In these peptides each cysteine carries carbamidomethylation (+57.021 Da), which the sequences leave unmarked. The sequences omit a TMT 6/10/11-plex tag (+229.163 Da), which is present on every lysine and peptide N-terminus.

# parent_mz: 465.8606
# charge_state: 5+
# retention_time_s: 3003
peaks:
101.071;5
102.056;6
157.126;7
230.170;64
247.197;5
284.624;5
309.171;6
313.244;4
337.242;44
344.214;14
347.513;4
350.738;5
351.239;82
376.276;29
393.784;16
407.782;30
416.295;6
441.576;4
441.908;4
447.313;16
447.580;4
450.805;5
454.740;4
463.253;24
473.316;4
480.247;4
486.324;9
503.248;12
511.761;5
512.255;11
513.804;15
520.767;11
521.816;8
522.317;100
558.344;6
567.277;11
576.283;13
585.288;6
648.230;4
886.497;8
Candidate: NKLNDLEDALQQAK with a calcium ion in place of two protons (+37.947 Da) (unlocalised) 0.90
Protein: Keratin, type II cytoskeletal 1 (KRT1, P04264) | Protein positions: 442-455 | Measured neutral mass: 2324.267 Da
Fragment ions: y(1) (376.276) | y(2) (447.313) | y(7)^2+ (520.767) | y(8)^2+ (585.288) | b(1) (344.214) | b(2)^2+ (351.239) | b(3)^2+ (407.782) | b(5)^2+ (522.317) | y(3)-NH3 (558.344) | y(7)-H2O^2+ (511.761) | y(7)-NH3^2+ (512.255) | y(8)-H2O^2+ (576.283) | b(5)-NH3^2+ (513.804) | immonium Q (101.071) | immonium E (102.056) | intact tag (230.170)

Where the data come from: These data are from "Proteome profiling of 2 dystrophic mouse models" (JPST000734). Species sampled: Mus musculus. Experimental condition: strain: C57BL/6 background; material: tibialis anterior muscle; health: mixed: healthy and Duchenne muscular dystrophy models; time: 16 weeks of age; multiplexed genotypes: wild type, mdx, mdx52 (3 mice each); fraction: IEF fraction 61. Digestion was done with trypsin. How were the spectra acquired? On Q Exactive, using HCD.